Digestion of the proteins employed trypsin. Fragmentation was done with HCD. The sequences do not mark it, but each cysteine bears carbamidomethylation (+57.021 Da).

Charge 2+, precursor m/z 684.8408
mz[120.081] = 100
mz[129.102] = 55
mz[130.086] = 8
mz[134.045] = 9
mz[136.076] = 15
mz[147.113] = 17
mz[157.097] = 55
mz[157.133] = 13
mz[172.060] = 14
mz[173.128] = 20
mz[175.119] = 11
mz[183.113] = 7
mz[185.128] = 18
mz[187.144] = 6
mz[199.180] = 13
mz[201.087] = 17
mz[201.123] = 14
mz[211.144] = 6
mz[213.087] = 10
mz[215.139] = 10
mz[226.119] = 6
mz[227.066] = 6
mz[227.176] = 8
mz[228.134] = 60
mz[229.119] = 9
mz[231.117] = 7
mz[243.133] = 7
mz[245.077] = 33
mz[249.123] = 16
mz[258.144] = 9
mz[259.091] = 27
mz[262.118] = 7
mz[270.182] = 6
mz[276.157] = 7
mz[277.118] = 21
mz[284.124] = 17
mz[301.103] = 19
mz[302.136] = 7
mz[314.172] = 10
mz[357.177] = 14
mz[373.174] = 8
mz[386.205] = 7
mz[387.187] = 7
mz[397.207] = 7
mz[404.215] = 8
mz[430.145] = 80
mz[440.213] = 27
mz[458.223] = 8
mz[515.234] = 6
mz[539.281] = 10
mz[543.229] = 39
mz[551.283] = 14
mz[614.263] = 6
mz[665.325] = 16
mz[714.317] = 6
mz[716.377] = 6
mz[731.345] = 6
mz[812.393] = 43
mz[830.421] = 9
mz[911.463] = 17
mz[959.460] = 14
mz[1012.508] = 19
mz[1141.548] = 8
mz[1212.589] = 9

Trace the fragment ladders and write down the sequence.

The precursor, m/z 684.8408 with charge state 2+, has neutral mass 1367.667 Da.

y-ion series, C-terminus onward, starting at 19.018 (water plus a proton):
y1 147.113: +128.095 = K
y2 276.157: +129.044 = E
y3 404.215: +128.058 = Q
y4 551.283: +147.068 = F
y5 665.325: +114.042 = N
y6 812.393: +147.068 = F
y7 911.463: +99.070 = V
y8 1012.508: +101.045 = T
y9 1141.548: +129.040 = E
y10 1212.589: +71.041 = A
Difference between MH+ and the last y ion: 156.09 = a gap that could be R, or G + V

b ladder (N-terminus first), start = proton (1.007):
b? 157.097: +156.090 = a gap that could be R, or G + V
b? 228.134: +71.037 = A
b? 357.177: +129.043 = E
b? 458.223: +101.046 = T

Reading, N- to C-terminus: <156.090>AETVFNFQEK (unresolved stretches are given as masses).

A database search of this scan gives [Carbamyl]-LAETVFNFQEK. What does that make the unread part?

Gap 156.090 -> [Carbamyl]-L (156.090)
Peptide mass: 1367.672 Da (calculated).

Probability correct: 0.90
Interpreted peaks: 120.081 = imm(F) | 129.102 = a1 | 130.086 = y1-NH3 | 147.113 = y1 | 157.097 = b1 | 173.128 = TV-CO internal | 183.113 = TV-H2O internal | 201.087 = AE internal | 201.123 = TV internal | 228.134 = b2 | 258.144 = y2-H2O | 262.118 = FN internal | 276.157 = y2 | 284.124 = AET-H2O internal | 302.136 = AET internal | 357.177 = b3 | 386.205 = y3-H2O | 387.187 = y3-NH3 | 404.215 = y3 | 440.213 = b4-H2O | 458.223 = b4 | 539.281 = b5-H2O | 551.283 = y4 | 665.325 = y5 | 812.393 = y6 | 911.463 = y7 | 1012.508 = y8 | 1141.548 = y9 | 1212.589 = y10